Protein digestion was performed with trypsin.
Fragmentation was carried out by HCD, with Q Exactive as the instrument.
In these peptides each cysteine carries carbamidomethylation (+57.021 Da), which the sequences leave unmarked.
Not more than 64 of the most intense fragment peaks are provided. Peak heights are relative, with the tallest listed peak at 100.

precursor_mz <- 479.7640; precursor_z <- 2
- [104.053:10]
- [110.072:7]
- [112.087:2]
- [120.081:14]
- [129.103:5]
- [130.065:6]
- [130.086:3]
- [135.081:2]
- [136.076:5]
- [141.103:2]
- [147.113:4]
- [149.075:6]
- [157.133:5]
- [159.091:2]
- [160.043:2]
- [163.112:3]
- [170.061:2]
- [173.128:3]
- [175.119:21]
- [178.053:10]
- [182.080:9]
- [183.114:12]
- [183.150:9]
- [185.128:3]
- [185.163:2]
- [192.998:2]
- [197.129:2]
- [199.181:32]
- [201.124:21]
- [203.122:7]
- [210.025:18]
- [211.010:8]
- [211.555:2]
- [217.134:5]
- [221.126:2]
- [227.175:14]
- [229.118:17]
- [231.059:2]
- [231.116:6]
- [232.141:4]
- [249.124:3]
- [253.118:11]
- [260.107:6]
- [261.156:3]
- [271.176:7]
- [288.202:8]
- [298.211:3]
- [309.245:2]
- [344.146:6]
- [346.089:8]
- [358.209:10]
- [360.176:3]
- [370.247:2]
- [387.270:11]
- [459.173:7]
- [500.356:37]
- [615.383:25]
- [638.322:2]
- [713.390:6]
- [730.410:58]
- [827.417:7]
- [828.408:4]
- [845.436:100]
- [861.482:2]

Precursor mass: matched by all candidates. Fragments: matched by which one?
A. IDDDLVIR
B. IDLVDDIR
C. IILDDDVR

Answer: A, IDDDLVIR. The b and y ions that match come to 10 for A, 5 for B and 3 for C.

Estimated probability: 99%
Fragment annotation:
| m/z | ion |
|---|---|
| 112.087 | imm R-NH3 |
| 175.119 | y1 |
| 201.124 | a2 |
| 229.118 | b2 |
| 271.176 | y2-NH3 |
| 288.202 | y2 |
| 344.146 | b3 |
| 346.089 | internal-DDD |
| 370.247 | y3-NH3 |
| 387.270 | y3 |
| 459.173 | b4 |
| 500.356 | y4 |
| 615.383 | y5 |
| 713.390 | y6-NH3 |
| 730.410 | y6 |
| 828.408 | y7-NH3 |
| 845.436 | y7 |